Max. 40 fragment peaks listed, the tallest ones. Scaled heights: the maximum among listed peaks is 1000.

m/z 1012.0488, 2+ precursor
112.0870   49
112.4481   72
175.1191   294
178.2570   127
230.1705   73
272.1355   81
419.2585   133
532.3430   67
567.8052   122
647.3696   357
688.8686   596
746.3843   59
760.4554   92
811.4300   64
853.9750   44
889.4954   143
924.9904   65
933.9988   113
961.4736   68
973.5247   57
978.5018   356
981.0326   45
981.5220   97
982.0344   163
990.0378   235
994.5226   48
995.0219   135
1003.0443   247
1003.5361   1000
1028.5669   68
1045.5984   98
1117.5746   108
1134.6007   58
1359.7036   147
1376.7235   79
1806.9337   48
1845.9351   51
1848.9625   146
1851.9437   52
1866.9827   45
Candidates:
1) [+304.2071]-NLDIERPTYTNLNR, 0.99
Modifications: a TMTpro tag on the N-terminus
Molecular formula: C81[13C]7H144N24[15N]2O28
Precursor mass error: +0.6 ppm
Share of listed intensity explained: 74%
Bonds covered: 8 of 13
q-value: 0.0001
Stretches of unproven order: P7-N11, L12-N13
Fragment annotation: 175.1191 y1 +R, 978.5018 y8, 1134.6007 y9 +R, 567.8052 y9^2, 1376.7235 y11 +IE, 688.8686 y11^2, 746.3843 y12^2 +D, 419.2585 b1 +[+304.2071]-N, 532.3430 b2 +L, 647.3696 b3 +D, 760.4554 b4 +I, 889.4954 b5 +E, 1045.5984 b6 +R, 811.4300 b11^2, 924.9904 b13^2 +LN, 272.1355 y2-17, 961.4736 y8-17, 1117.5746 y9-17, 1359.7036 y11-17, 1028.5669 b6-17, 1003.0443 precursor-18^2, 1003.5361 precursor-17^2, 112.0870 Imm-R-17

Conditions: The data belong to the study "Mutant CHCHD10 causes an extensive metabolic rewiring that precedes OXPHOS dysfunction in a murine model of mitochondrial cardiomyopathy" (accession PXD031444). Species sampled: Mus musculus. Experimental condition: material: heart. The protein sample was treated with trypsin for digestion. These are HCD spectra acquired on Orbitrap Fusion Lumos.